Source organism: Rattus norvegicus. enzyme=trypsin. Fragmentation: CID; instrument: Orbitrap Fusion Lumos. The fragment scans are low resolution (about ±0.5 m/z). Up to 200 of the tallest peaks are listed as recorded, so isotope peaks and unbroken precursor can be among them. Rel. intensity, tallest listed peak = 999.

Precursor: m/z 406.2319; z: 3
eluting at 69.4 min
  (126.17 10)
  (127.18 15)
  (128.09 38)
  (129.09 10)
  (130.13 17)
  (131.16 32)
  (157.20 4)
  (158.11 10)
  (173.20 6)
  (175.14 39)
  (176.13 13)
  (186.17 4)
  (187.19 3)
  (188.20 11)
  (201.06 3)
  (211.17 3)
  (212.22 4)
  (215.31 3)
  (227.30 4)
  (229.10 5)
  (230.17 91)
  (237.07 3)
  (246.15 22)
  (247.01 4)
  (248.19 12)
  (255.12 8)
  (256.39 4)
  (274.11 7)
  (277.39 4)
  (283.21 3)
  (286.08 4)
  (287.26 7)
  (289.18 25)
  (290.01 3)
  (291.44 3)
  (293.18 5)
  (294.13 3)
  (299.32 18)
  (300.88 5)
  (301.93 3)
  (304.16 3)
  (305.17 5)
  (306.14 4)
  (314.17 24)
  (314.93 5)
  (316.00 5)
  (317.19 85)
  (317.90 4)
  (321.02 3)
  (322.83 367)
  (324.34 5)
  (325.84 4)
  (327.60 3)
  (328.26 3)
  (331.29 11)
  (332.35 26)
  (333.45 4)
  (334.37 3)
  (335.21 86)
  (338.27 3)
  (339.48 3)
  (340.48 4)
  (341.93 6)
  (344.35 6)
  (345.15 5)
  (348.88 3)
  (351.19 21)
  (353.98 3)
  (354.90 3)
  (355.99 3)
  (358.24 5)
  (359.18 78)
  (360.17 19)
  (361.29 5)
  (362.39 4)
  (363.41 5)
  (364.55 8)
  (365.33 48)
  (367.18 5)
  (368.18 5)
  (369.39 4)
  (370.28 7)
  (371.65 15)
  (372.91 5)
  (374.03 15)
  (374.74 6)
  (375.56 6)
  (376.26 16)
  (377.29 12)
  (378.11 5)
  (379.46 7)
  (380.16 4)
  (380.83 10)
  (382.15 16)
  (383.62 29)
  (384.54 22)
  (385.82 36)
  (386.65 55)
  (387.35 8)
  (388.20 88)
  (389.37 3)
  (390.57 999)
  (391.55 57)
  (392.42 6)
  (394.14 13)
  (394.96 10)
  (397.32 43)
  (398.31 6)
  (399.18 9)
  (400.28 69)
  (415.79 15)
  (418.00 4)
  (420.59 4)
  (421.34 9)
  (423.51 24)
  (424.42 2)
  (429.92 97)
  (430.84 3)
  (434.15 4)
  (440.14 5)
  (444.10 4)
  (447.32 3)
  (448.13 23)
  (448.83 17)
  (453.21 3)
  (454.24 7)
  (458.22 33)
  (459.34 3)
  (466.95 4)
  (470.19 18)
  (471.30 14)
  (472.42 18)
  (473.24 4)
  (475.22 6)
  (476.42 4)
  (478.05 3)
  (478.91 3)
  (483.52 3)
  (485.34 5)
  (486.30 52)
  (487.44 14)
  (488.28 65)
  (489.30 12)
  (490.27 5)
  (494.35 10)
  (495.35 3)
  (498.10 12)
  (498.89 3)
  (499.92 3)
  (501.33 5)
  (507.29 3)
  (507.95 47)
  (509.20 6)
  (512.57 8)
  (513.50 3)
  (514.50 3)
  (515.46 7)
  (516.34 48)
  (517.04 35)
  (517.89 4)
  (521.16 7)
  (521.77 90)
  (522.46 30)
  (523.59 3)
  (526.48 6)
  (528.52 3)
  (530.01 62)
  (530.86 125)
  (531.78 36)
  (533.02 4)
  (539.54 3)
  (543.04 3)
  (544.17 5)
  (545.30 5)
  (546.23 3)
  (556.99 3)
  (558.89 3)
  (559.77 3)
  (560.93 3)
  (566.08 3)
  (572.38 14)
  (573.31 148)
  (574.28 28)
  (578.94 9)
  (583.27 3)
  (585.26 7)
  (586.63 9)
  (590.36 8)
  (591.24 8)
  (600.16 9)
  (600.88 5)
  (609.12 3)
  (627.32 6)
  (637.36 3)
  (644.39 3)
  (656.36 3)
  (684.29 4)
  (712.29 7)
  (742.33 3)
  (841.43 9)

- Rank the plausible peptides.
  (tmt)-EVDRELAR, 99%

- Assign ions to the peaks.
  y_1 = 175.14, y_2 = 246.15, y_5++ = 322.83, b_4++ = 365.33, y_7++ or b_5++ = 429.92, b_2 = 458.22, b_2 isotope = 459.34, b_6++ = 486.30, y_4 = 488.28, y_4 isotope = 489.30, b_7++ = 521.77, b_3 = 573.31, b_3 isotope = 574.28

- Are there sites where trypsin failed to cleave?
  n = 1; after R4.

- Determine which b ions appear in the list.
  b2, b3, b4, b6 and b7.